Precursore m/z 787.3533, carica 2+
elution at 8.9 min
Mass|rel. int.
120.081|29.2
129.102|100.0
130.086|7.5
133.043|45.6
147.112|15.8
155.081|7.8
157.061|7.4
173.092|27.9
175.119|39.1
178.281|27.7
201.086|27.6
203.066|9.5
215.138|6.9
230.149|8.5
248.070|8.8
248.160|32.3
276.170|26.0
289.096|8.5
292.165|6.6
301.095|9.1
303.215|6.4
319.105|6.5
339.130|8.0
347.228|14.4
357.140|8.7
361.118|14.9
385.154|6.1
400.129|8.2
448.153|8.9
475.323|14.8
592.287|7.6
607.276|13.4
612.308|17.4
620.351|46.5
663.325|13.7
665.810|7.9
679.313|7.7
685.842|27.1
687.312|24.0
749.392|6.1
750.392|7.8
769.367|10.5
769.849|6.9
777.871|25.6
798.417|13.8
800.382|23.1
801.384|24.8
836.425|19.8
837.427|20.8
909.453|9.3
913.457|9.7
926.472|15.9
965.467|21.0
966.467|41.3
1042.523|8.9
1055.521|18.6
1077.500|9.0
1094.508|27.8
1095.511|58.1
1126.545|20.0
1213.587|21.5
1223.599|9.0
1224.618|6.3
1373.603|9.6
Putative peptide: AEC(cam)SAEQC(cam)YKVTK 99%
Mass error: +0.5 ppm
Matched intensity: 40%
Cleavages seen: 10 of 12
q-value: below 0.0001
Protein match: NADP-dependent malic enzyme (Me1, P06801)
Observed mass: 1572.692 Da
Residues whose order the peaks leave open: A1-E2, C8-Y9
Ions assigned: y1-H2O at 129.102, y1-NH3 at 130.086, Imm-C(cam) at 133.043, y1 at 147.112, a2 at 173.092, b2 at 201.086, y2-H2O at 230.149, y2 at 248.160, internal C(cam)SA-H2O at 301.095, internal C(cam)SA at 319.105, y3 at 347.228, b3 at 361.118, b4 at 448.153, y4 at 475.323, y11^2 at 687.312, y6 at 798.417, y7-NH3 at 909.453, y7 at 926.472, y8 at 1055.521, y9 at 1126.545, y10 at 1213.587, y11 at 1373.603
Likely also present: SDFKEESEPGYKR, 2+, precursor 786.37. Ions: y1 at 175.119, b2 at 203.066, y2 at 303.215, y5 at 620.351, y6 at 749.392, y7 at 836.425, y8 at 965.467, y9 at 1094.508

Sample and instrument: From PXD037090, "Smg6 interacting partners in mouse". Derived from Mus musculus. Recorded for this sample: material: chromatoid body from testis; genotype: control (Smg6 floxed, Ngn3-Cre negative); extract: DDX4 immunoprecipitation (chromatoid body isolation). The proteins had been digested by trypsin. Setup: LTQ Orbitrap Elite, HCD.